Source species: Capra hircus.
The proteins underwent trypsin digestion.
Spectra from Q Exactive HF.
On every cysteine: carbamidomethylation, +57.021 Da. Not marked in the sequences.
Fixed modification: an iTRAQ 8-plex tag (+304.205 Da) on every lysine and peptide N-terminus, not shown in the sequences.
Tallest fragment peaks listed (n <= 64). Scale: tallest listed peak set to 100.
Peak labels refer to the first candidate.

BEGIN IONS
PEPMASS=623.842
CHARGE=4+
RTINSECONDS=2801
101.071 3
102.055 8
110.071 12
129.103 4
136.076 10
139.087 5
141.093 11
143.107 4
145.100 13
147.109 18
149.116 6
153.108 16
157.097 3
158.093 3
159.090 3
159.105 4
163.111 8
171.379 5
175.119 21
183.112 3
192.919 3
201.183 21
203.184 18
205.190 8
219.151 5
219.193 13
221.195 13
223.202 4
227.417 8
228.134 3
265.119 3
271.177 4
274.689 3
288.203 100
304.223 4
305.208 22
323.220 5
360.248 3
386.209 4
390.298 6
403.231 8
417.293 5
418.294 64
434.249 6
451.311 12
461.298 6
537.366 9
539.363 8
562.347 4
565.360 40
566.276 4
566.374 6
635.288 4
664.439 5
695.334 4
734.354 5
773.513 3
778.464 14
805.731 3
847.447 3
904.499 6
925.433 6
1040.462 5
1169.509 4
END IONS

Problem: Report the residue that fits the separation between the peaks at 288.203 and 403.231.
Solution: It works out to 115.028, which fits asparagine (N) with deamidation (residue mass 115.027).

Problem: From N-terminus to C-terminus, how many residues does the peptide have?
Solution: Its length is 16 residues.

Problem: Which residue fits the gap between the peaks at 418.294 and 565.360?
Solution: The residue mass of phenylalanine (F) is 147.068, which matches the gap of 147.066.

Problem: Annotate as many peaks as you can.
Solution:
- y1, 175.119
- y2, 288.203
- y3, 403.231
- y5, 695.334
- y7, 925.433
- y8, 1040.462
- y9, 1169.509
- b1, 418.294
- b2, 565.360
- b3, 664.439
- b5, 778.464
- y1-17, 158.093
- y2-17, 271.177
- y3-17, 386.209
- a1, 390.298
- a2, 537.366
- internal VG-28, 129.103
- internal VG, 157.097
- internal GGI, 228.134
- internal KE, 562.347
- E immonium, 102.055
- Y immonium, 136.076

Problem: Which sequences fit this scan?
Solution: IFVGGIKEDTEEYN[Deamidated]LR
Match confidence: 0.99
Runners-up: none found

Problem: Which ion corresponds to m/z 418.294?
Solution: What appears at m/z 418.294 is b1, namely the first residue (I), charge 1+.

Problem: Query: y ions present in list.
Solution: y1, y2, y3, y5, y7, y8 and y9.

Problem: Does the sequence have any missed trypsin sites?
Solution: Yes, 1; the enzyme did not cut after K7.

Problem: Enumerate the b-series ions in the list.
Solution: b1, b2, b3 and b5.